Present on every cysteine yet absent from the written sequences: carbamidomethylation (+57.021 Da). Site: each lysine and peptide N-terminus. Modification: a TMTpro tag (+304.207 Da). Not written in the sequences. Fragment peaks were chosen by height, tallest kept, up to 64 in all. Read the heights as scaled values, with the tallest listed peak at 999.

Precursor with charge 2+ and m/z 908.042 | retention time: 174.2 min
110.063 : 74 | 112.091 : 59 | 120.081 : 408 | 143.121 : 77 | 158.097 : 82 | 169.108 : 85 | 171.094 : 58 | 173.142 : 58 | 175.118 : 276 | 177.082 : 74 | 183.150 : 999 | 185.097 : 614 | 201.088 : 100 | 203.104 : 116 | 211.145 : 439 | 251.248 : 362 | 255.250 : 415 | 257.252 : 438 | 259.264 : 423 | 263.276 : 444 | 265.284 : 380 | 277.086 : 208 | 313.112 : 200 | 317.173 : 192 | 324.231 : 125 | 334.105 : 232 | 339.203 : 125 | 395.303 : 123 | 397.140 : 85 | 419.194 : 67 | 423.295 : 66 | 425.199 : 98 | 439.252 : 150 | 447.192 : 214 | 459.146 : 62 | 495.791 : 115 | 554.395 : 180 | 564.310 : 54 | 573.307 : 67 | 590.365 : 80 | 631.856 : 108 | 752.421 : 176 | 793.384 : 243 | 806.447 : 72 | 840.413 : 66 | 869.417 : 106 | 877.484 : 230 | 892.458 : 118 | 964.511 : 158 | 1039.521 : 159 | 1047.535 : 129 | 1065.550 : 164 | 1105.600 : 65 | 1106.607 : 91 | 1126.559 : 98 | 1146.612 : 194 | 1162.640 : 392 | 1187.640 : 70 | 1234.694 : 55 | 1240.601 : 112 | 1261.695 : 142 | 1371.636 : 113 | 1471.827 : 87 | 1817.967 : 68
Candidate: VVSSEALDGVPILVL 75%
Observed mass: 1814.069 Da
What each peak is:
554.395: y5
806.447: b5
877.484: b6
1105.600: b8
1162.640: b9
1261.695: b10
1471.827: b12

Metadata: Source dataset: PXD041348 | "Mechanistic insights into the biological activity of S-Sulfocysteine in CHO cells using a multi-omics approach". Source species: Cricetulus griseus. Conditions of this sample: run type: fraction series; strain: CHO-K1 GS; material: cells; extract: tryptic peptides, high pH reversed-phase fraction; fraction: fraction 3. Protease for the digest: trypsin. Analysis was carried out on timsTOF Pro.